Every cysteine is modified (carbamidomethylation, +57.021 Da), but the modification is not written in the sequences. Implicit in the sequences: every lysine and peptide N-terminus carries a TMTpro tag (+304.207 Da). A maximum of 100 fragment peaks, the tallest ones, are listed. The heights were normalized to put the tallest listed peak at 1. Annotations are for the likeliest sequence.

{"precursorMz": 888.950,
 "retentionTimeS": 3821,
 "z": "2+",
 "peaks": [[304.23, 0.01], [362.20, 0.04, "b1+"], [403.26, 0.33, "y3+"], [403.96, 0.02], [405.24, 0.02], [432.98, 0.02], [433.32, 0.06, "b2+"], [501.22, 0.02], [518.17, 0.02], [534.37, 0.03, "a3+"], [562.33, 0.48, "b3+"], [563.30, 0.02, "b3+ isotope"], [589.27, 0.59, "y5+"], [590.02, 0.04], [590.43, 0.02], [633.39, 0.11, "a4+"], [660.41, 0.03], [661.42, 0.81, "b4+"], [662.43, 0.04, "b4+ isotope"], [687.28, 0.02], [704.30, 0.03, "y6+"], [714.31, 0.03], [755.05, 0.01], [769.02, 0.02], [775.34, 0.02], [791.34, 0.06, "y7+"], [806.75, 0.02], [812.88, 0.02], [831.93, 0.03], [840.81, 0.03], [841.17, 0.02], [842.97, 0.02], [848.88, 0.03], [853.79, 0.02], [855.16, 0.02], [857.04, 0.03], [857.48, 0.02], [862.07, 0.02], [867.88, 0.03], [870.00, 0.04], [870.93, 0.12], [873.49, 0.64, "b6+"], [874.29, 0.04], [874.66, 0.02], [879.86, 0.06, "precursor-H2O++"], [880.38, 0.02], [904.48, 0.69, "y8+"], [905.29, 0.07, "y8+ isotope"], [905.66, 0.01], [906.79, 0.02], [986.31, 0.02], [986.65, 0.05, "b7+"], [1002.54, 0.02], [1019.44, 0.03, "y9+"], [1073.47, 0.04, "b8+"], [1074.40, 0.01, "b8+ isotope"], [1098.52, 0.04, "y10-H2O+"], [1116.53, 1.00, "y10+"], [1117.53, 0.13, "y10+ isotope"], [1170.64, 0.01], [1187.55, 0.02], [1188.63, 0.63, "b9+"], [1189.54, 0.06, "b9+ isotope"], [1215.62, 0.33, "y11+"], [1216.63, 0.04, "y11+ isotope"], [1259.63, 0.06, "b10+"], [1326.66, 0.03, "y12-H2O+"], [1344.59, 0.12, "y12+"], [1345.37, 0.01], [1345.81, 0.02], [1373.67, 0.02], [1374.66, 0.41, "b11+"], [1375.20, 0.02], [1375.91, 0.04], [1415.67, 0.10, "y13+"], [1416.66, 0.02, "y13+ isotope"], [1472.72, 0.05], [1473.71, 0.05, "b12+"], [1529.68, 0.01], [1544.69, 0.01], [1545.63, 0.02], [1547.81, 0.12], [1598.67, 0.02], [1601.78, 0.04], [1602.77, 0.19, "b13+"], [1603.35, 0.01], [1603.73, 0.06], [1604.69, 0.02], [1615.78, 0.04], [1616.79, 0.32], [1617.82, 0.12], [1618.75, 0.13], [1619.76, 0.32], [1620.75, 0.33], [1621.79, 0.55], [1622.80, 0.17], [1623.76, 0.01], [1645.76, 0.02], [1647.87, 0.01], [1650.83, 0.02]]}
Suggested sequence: GAEVPDLSDADVER [0.99]
PTMs: only the fixed ones | Elemental formula: C68[13C]7H122N18[15N]2O29 | Monoisotopic mass: 1775.8862 Da | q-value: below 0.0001 | Taxon: Streptomyces formicae

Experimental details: The specimen is from Streptomyces formicae. Experimental condition: material: whole-cell biomass; medium: SFM agar; time: 5 days growth. Enzyme used for proteolysis: trypsin. Fragmentation: CID; instrument: Orbitrap Eclipse. Low-resolution MS/MS; allow 0.5 m/z on fragment masses.